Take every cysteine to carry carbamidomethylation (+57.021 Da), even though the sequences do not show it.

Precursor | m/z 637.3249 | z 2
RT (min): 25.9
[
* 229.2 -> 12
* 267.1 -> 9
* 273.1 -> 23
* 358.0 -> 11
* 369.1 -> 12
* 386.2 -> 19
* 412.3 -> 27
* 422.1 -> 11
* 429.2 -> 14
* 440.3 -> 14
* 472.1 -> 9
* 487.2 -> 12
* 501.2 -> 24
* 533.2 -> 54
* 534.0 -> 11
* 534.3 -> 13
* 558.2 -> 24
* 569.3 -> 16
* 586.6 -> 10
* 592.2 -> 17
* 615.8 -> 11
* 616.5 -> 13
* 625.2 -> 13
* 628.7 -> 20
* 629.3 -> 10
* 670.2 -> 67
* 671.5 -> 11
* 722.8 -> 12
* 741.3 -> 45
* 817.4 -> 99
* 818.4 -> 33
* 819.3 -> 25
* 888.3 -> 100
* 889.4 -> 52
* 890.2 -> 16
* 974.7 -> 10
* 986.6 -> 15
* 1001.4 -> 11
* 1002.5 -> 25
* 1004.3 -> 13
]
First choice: TGNIAFHFNPR, 0.99
PTMs: none
Formula: C58H84N18O15
Calculated mass: 1272.6364 Da
Error: -0.9 ppm
Share of listed intensity explained: 62%
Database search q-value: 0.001
Order not shown by the fragments: T1-G2, F8-N9, P10-R11
Fragment assignments:
[
* 229.2 -> 12 [?]
* 267.1 -> 9 [?]
* 273.1 -> 23 [b3+]
* 358.0 -> 11 [?]
* 369.1 -> 12 [b4-NH3+ or y3-NH3+]
* 386.2 -> 19 [y3+ or b4+]
* 412.3 -> 27 [?]
* 422.1 -> 11 [?]
* 429.2 -> 14 [?]
* 440.3 -> 14 [?]
* 472.1 -> 9 [?]
* 487.2 -> 12 [?]
* 501.2 -> 24 [y8++]
* 533.2 -> 54 [y4+]
* 534.0 -> 11 [?]
* 534.3 -> 13 [?]
* 558.2 -> 24 [y9++]
* 569.3 -> 16 [?]
* 586.6 -> 10 [?]
* 592.2 -> 17 [?]
* 615.8 -> 11 [?]
* 616.5 -> 13 [?]
* 625.2 -> 13 [?]
* 628.7 -> 20 [?]
* 629.3 -> 10 [?]
* 670.2 -> 67 [y5+]
* 671.5 -> 11 [?]
* 722.8 -> 12 [?]
* 741.3 -> 45 [b7+]
* 817.4 -> 99 [y6+]
* 818.4 -> 33 [y6+ isotope]
* 819.3 -> 25 [?]
* 888.3 -> 100 [y7+]
* 889.4 -> 52 [y7+ isotope]
* 890.2 -> 16 [?]
* 974.7 -> 10 [?]
* 986.6 -> 15 [?]
* 1001.4 -> 11 [y8+]
* 1002.5 -> 25 [b9+]
* 1004.3 -> 13 [?]
]

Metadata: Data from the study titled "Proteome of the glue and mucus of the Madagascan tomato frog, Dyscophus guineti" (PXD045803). The sample was prepared from Dyscophus guineti. Experimental condition: time: adult. The sample was digested using trypsin. MS/MS acquired on Q Exactive. Fragment m/z values are accurate only to about 0.5.